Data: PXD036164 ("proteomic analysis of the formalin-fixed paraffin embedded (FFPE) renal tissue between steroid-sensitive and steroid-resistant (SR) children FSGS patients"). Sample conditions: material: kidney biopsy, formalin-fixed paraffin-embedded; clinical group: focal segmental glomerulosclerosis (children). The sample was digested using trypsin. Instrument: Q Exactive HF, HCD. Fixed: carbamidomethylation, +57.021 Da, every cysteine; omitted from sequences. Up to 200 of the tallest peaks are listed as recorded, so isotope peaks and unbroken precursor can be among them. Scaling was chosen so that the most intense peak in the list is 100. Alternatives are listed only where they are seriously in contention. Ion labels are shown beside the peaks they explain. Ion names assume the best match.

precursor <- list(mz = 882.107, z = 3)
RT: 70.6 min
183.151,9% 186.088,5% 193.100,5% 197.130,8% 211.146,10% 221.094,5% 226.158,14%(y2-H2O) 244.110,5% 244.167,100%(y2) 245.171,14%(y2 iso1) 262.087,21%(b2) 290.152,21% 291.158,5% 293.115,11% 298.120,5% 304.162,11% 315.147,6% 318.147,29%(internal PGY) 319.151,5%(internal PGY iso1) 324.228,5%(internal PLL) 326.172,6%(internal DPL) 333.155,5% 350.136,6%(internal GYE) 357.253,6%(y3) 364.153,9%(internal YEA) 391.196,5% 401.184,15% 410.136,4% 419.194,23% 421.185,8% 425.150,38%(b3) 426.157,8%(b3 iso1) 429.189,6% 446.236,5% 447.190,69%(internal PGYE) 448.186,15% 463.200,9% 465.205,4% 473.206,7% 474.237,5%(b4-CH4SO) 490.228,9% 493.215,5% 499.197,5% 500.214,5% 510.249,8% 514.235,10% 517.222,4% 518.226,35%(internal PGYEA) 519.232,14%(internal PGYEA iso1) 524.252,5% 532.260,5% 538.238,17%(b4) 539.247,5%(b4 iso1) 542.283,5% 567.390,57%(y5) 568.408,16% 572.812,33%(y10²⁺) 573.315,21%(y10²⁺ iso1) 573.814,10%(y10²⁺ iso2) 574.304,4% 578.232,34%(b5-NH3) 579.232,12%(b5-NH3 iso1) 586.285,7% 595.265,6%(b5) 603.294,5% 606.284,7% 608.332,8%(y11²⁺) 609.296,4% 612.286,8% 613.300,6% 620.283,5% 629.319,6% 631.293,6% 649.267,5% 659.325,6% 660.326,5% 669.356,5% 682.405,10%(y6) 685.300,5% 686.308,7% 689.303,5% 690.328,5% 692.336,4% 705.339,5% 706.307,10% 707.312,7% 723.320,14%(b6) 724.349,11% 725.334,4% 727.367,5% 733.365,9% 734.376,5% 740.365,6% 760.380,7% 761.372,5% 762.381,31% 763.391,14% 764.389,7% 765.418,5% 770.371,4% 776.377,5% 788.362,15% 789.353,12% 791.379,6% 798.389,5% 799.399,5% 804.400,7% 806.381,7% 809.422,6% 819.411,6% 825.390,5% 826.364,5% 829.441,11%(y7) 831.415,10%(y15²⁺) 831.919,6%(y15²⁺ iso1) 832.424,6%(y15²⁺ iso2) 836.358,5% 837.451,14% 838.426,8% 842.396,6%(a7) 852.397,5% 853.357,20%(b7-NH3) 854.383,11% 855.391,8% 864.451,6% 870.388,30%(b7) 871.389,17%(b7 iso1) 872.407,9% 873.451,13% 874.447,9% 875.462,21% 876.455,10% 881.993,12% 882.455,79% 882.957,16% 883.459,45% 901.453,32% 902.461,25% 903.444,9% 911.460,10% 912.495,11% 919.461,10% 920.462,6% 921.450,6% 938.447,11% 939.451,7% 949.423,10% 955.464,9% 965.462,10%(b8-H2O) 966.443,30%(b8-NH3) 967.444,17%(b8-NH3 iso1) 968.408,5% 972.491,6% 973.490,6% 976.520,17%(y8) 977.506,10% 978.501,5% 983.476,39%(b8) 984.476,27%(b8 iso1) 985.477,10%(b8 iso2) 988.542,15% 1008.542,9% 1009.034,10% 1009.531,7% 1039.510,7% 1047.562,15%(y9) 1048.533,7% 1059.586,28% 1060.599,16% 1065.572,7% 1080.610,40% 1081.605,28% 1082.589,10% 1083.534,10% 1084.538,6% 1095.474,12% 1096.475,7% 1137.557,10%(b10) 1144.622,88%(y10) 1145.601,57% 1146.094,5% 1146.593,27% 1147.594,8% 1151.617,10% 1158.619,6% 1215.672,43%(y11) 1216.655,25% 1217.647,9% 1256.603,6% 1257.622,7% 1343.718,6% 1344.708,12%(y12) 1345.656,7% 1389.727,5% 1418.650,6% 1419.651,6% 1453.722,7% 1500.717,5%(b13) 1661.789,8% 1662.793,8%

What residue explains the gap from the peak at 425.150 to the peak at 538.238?
A gap of 113.088 fits leucine or isoleucine (L/I), residue mass 113.084.

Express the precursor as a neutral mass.
2643.299 Da, the result of (m/z minus 1.00728) times 3.

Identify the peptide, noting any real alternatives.
M[Oxidation]NYIGQFLPGYEAPAFM[Oxidation]DPLLPK (very strong)